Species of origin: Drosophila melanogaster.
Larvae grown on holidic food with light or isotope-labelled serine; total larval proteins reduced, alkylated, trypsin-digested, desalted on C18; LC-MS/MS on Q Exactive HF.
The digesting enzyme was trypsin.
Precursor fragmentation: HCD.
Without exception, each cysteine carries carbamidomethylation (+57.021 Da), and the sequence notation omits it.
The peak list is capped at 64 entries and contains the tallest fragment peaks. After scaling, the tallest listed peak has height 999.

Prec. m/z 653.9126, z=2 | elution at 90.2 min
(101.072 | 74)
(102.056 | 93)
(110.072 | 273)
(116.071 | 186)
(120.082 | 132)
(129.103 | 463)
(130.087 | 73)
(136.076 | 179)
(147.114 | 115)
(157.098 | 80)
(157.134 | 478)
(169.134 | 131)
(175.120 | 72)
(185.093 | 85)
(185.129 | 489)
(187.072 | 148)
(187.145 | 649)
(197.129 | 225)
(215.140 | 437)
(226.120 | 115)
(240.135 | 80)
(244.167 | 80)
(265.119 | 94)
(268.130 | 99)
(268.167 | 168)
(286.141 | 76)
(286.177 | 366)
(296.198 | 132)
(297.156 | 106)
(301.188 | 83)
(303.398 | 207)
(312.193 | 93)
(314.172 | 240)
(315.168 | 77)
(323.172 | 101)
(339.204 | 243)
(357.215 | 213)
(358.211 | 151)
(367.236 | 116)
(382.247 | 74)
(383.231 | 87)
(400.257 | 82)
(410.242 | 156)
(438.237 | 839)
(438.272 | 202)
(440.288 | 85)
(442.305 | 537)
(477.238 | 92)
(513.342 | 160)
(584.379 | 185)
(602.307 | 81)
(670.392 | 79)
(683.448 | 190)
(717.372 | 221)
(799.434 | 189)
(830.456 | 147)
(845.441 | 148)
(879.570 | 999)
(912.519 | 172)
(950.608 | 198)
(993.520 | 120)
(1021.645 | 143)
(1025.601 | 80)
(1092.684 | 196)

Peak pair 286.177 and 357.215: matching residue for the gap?
A gap of 71.038 fits alanine (A), residue mass 71.037.

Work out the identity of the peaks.
y1 at 147.11, y4 at 442.31, y5 at 513.34, y6 at 584.38, y7 at 683.45, y9 at 879.57, y9^2 at 440.29, y10 at 950.61, y11 at 1021.65, y12 at 1092.68, b2 at 215.14, b3 at 286.18, b4 at 357.22, y1-H2O at 129.10, y1-NH3 at 130.09, b2-H2O at 197.13, b3-H2O at 268.17, b4-H2O at 339.20, b5-H2O at 410.24, a2 at 187.15, int(LA-CO) at 157.13, int(LA) at 185.13, int(AAP) at 240.14, int(PVV) at 296.20, int(APVV) at 367.24, int(PVVAA) at 438.27

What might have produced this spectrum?
1. TLAAAPVVAAPVVK	0.99

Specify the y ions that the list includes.
y1, y4, y5, y6, y7, y9, y10, y11 and y12.

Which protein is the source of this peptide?
Cuticular protein 31A (Cpr31A, Q8IPD5), residues 102 to 115.

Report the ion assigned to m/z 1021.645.
At m/z 1021.645 the ion is y11, which denotes the last 11 residues (AAPVVAAPVVK), charge 1+.

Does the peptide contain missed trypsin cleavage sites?
No missed cleavages.